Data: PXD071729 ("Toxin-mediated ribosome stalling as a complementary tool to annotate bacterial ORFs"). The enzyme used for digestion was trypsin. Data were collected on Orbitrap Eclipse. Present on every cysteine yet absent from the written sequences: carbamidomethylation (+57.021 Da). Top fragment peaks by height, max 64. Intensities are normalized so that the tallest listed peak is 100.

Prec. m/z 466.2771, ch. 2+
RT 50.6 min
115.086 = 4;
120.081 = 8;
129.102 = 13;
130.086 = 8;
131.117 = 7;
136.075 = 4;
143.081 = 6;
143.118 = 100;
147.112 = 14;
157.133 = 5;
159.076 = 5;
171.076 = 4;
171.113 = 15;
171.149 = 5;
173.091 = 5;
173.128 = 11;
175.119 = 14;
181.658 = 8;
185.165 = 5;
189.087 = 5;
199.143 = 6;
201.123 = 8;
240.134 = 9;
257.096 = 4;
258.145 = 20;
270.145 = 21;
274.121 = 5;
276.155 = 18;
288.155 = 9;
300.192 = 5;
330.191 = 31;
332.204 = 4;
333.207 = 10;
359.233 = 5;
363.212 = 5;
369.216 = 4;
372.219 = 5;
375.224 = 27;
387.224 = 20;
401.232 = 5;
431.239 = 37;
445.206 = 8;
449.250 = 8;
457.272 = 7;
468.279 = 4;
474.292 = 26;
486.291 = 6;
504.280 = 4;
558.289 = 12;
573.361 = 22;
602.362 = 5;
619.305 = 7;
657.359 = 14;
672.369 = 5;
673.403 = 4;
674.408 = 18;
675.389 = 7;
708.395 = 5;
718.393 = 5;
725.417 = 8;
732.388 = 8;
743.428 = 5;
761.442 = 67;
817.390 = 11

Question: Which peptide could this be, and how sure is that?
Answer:
  GLSTVVVEK	very strong

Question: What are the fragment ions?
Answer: y(1)-18 = 129.102, y(1)-17 = 130.086, a(2) = 143.118, y(1) = 147.112, internal ST-18 = 171.076, b(2) = 171.113, internal VV-28 = 171.149, internal LS-28 = 173.128, internal ST = 189.087, internal VV = 199.143, internal LS = 201.123, b(3)-18 = 240.134, b(3) = 258.145, internal STV-18 = 270.145, y(2) = 276.155, internal STV = 288.155, internal TVV = 300.192, y(7)-18^2 = 372.219, y(3) = 375.224, internal STVV = 387.224, precursor-18^2 = 457.272, y(4) = 474.292, y(5) = 573.361, y(6) = 674.408, y(7)-18 = 743.428, y(7) = 761.442

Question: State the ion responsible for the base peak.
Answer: The ion observed at m/z 143.118 is a(2). It represents the first 2 residues (GL), charge 1+, minus CO.

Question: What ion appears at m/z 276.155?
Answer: m/z 276.155 is due to y(2), that is, the last 2 residues (EK), charge 1+.

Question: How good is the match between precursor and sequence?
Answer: The calculated m/z equals 466.2766; accordingly, the error equals +1.1 ppm.

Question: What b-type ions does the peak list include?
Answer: b2 and b3.